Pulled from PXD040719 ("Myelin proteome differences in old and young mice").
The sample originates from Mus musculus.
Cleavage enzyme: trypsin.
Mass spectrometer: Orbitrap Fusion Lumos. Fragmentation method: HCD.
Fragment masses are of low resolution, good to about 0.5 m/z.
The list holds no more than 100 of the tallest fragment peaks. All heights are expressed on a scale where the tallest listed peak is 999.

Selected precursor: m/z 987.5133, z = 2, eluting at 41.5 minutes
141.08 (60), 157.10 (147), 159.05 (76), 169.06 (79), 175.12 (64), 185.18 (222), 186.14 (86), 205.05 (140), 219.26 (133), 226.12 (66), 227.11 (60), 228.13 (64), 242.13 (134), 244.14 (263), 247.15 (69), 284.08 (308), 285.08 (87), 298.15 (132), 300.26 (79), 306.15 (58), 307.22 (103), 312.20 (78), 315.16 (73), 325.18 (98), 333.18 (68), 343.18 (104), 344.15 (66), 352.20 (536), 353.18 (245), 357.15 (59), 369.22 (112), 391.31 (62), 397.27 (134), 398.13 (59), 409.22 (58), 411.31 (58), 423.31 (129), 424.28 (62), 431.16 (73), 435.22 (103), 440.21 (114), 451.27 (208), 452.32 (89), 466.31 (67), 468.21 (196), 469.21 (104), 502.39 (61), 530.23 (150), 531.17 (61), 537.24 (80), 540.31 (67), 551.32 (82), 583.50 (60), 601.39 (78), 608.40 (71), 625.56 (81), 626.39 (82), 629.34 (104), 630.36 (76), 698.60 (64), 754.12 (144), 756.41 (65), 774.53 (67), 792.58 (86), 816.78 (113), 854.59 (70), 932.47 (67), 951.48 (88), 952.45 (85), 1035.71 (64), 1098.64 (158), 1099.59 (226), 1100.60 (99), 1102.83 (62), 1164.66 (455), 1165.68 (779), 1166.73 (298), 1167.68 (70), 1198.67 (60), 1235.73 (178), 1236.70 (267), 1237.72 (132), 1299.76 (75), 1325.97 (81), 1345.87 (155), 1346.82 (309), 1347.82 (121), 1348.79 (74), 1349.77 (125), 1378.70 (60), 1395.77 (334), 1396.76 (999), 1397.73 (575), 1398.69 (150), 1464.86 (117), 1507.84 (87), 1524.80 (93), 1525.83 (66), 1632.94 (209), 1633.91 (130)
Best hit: ALGTPADLAPVDVEFSFPK (0.99)
Mods: none
Formula: C92H140N20O28
Precursor mass error: -1.3 ppm
Intensity explained: 18%
Backbone bonds with an ion: 10 of 18
Observed mass: 1973.012 Da
Specificity: one end was not made by the enzyme
Order not fixed by the main ion series: A1-L2, A6-D7, P10-E14, F15-S16, P18-K19
Marked peaks:
m/z 157.10: a2
m/z 185.18: b2
m/z 226.12: y2-H2O
m/z 242.13: b3
m/z 244.14: y2
m/z 315.16: a4
m/z 325.18: b4-H2O
m/z 343.18: b4
m/z 391.31: y3
m/z 440.21: b5
m/z 625.56: y5
m/z 626.39: b7
m/z 792.58: b9-H2O
m/z 816.78: y15 2+
m/z 951.48: y8-NH3
m/z 1164.66: y10
m/z 1235.73: y11
m/z 1349.77: b14